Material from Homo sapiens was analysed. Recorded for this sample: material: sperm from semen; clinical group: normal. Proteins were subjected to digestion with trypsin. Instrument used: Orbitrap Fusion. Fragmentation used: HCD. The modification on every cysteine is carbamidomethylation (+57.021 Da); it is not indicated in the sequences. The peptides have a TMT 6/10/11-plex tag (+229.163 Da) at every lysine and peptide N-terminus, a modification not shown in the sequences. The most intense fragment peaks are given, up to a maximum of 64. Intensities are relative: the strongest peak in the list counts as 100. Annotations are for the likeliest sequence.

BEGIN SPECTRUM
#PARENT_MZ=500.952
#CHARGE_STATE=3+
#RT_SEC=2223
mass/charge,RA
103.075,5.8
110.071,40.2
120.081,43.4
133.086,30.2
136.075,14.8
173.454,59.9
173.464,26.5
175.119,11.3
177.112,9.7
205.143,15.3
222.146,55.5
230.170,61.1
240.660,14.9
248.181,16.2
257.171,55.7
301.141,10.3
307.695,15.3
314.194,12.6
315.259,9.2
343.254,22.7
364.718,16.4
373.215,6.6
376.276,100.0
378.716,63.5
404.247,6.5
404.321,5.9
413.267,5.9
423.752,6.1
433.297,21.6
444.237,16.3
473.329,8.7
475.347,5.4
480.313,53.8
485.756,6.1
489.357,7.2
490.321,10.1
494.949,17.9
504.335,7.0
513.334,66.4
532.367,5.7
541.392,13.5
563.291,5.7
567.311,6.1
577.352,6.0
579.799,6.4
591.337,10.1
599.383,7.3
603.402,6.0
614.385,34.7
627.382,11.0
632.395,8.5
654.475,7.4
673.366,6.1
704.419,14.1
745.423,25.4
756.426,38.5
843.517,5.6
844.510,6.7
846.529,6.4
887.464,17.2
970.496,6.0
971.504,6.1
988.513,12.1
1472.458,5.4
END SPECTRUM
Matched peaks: y1 = 376.276, y2 = 513.334, y2(2+) = 257.171, y3 = 614.385, y3(2+) = 307.695, y4 = 745.423, y4(2+) = 373.215, y7(2+) = 579.799, b1 = 343.254, b2 = 480.313, b2(2+) = 240.660, b3 = 627.382, b3(2+) = 314.194, b4 = 756.426, b4(2+) = 378.716, b5 = 887.464, b5(2+) = 444.237, b6 = 988.513, b7(2+) = 563.291, b6-18 = 970.496, b6-18(2+) = 485.756, a1 = 315.259, a3 = 599.383, precursor-18(3+) = 494.949, imm. H = 110.071, imm. F = 120.081, intact tag = 230.170, b6-18 13C = 971.504
Candidate: LHFEMTHK - 0.99
PTMs: only the fixed ones
Theoretical neutral mass: 1499.8324 Da
Bond coverage: 7 of 7
Taxon: Homo sapiens
Neutral mass: 1499.834 Da